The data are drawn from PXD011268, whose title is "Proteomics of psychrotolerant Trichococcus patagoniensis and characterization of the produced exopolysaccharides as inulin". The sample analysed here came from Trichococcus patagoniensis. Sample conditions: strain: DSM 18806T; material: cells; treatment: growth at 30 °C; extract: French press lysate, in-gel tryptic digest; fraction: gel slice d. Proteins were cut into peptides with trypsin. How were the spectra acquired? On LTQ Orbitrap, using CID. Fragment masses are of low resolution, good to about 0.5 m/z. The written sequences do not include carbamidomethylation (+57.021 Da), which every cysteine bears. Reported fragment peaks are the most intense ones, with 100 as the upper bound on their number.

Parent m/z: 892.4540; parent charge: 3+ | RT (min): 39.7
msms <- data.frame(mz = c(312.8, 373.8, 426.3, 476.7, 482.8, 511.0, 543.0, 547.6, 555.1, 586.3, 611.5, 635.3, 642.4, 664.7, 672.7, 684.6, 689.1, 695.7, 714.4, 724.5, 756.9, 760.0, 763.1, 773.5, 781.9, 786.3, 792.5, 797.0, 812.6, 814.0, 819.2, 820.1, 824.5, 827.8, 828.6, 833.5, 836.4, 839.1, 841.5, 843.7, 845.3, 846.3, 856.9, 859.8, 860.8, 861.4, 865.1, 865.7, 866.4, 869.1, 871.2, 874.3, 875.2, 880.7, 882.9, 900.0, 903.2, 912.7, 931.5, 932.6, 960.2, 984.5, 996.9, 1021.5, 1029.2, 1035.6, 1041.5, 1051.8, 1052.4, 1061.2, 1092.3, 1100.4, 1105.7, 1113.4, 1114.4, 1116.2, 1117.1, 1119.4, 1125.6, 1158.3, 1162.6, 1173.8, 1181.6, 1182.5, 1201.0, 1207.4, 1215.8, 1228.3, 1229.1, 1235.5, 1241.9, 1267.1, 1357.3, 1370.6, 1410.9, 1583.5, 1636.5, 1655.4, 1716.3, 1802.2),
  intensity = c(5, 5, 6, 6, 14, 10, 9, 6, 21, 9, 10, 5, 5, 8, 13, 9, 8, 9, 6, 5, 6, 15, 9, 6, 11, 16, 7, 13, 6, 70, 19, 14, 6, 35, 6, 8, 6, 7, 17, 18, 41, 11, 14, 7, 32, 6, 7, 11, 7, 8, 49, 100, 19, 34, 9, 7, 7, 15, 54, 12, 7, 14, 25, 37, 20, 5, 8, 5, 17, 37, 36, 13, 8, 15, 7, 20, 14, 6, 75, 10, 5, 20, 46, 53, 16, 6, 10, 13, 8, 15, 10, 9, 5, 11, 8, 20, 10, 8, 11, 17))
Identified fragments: 874.3 -> y9, 1021.5 -> y10 +M(ox), 511.0 -> y10++, 1092.3 -> y11 +A, 724.5 -> y14++ +KLN, 781.9 -> y15++ +D, 931.5 -> y18++ +GLE, 996.9 -> y19++ +M, 1061.2 -> y20++ +Q, 1125.6 -> y21++ +E, 1182.5 -> y22++ +L, 1267.1 -> y24++ +GL, 845.3 -> y24+++, 426.3 -> b5, 555.1 -> b6 +E, 814.0 -> b8 +QM, 871.2 -> b9 +G, 1113.4 -> b11 +LE, 1228.3 -> b12 +D, 1583.5 -> b15 +KLN, 792.5 -> b15++, 827.8 -> b16++ +A, 1100.4 -> b21++, 1201.0 -> b24++ +SGG, 1051.8 -> y20-H2O++, 786.3 -> a8, 984.5 -> b10 or b19-H2O++, 875.2 -> y9 isotope, 1114.4 -> b11 isotope, 1229.1 -> b12 isotope
Candidate sequences:
* AAGLLEQMGLEDKLNAM(ox)PSTLSGGQK (secure, 99%)
Mods: oxidation on M17; Chemical formula: C112H191N31O40S2; Calculated monoisotopic mass: 2674.3306 Da; Precursor error: +3.6 ppm; Protein: Amino acid ABC transporter ATP-binding protein (PAAT family) (C8U37_101160, A0A2T5IR73); Protein's organism: Trichococcus patagoniensis; Measured neutral mass: 2674.340 Da; Order not fixed by the main ion series: G3-L4, L10-E11, K13-N15, P18-L21, S22-G24, Q25-K26